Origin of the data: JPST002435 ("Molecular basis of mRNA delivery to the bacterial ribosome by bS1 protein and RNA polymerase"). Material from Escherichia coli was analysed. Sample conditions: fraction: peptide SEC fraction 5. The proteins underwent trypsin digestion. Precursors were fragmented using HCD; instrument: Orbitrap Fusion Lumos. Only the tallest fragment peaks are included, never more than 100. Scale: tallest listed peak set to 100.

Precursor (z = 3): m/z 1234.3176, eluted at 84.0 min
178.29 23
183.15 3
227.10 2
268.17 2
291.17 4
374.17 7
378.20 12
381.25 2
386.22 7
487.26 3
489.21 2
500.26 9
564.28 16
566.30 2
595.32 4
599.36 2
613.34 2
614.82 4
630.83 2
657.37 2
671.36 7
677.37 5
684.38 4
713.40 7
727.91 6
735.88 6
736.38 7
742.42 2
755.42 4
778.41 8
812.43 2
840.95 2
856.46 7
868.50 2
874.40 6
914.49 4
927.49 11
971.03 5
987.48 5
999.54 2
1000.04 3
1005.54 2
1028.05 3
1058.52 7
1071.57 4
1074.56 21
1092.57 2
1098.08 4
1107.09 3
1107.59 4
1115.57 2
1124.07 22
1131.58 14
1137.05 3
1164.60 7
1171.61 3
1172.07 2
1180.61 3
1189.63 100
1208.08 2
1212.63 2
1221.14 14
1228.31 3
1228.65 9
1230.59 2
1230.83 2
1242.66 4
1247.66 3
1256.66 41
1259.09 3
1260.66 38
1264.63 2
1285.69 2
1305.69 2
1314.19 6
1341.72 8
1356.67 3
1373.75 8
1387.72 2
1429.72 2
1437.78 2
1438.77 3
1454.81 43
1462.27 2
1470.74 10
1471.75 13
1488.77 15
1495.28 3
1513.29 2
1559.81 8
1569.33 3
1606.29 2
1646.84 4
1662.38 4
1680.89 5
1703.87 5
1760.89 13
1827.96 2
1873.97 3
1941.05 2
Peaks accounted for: 291.17 = y3; 378.20 = y4; 564.28 = y5; 677.37 = y6; 778.41 = y7; 1005.54 = y9; 1092.57 = y10; 1189.63 = y11; 595.32 = y11^2+; 1260.66 = y12; 630.83 = y12^2+; 1373.75 = y13; 1488.77 = y14; 1559.81 = y15; 1646.84 = y16; 1703.87 = y17; 1760.89 = y18; 1873.97 = y19; 1124.07 = y22^2+; 1180.61 = y23^2+; 1285.69 = y25^2+; 1314.19 = y26^2+; 1387.72 = y27^2+; 713.40 = b7; 856.46 = b8; 927.49 = b9; 1074.56 = b10; 1131.58 = b11; 566.30 = b11^2+; 1228.65 = b12; 614.82 = b12^2+; 1341.72 = b13; 671.36 = b13^2+; 1454.81 = b14; 727.91 = b14^2+; 1680.89 = b16; 840.95 = b16^2+; 1827.96 = b17; 914.49 = b17^2+; 1941.05 = b18; 971.03 = b18^2+; 999.54 = b19^2+; 1028.05 = b20^2+; 1071.57 = b21^2+; 1107.09 = b22^2+; 1164.60 = b23^2+; 1221.14 = b24^2+; 1256.66 = b25^2+; 1462.27 = b29^2+; 1569.33 = b31^2+; 1662.38 = b32^2+; 1171.61 = y11-H2O; 1242.66 = y12-H2O; 1471.75 = y14-NH3; 736.38 = y14-NH3^2+; 1305.69 = y26-NH3^2+; 1437.78 = b14-NH3; 1098.08 = b22-H2O^2+; 1212.63 = b24-NH3^2+; 1247.66 = b25-H2O^2+; 1228.31 = precursor-H2O^3+; 227.10 = internal-PE; 268.17 = internal-GPL; 374.17 = internal-PEF; 381.25 = internal-GPLL; 487.26 = internal-LPEF; 1000.04 = b19^2+ isotope; 1107.59 = b22^2+ isotope
Shortlist:
1) KASQNAIE(me)AFGPLLPEFLGGSADLAPSNLTLWSGSK [probable, 90%]
PTMs: methylation on E8
Theoretical neutral mass: 3699.9148 Da
Precursor mass error: +4.4 ppm
Backbone bonds with an ion: 25 of 35
Source protein: Transketolase 1 (tktA, P27302)
Position in protein: 359-394
Species: Escherichia coli
Precursor neutral mass: 3699.931 Da